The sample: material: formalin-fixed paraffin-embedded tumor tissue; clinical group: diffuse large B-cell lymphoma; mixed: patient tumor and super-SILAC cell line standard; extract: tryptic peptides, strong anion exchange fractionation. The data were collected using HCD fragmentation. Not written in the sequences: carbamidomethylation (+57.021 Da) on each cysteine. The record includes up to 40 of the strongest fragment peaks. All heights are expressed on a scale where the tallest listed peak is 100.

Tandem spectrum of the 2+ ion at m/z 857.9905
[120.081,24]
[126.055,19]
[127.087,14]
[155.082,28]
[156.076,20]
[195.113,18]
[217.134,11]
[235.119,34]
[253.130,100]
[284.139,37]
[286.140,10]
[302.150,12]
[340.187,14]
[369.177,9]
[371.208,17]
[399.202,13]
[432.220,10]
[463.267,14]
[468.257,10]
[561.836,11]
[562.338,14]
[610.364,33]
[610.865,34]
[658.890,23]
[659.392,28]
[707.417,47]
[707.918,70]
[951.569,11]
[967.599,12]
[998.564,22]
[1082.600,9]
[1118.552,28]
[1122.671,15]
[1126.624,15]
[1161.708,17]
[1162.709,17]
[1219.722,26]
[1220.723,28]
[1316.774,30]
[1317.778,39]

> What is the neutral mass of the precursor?
1713.966 Da [(m/z − 1.00728) × 2].

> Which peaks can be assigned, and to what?
253.130 -> y_2; 707.918 -> y_14 2+ 13C; 707.417 -> y_14 2+; 1317.778 -> y_13 13C; 284.139 -> b_3-H2O; 610.865 -> y_12 2+ 13C; 235.119 -> y_2-H2O; 610.364 -> y_12 2+; 1316.774 -> y_13; 1220.723 -> y_12 13C; 659.392 -> y_13 2+ 13C; 155.082 -> b_2; 1219.722 -> y_12; 120.081 -> imm F; 658.890 -> y_13 2+; 156.076 -> y_1; 195.113 -> internal-PP; 371.208 -> a_4; 1122.671 -> y_11; 127.087 -> a_2; 463.267 -> y_4; 562.338 -> y_11 2+ 13C; 399.202 -> b_4; 302.150 -> b_3; 561.836 -> y_11 2+

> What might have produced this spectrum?
#1 GPFPPPPPLPLAAPLPH	99%

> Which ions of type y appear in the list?
y1, y2, y4, y11, y12, y13 and y14.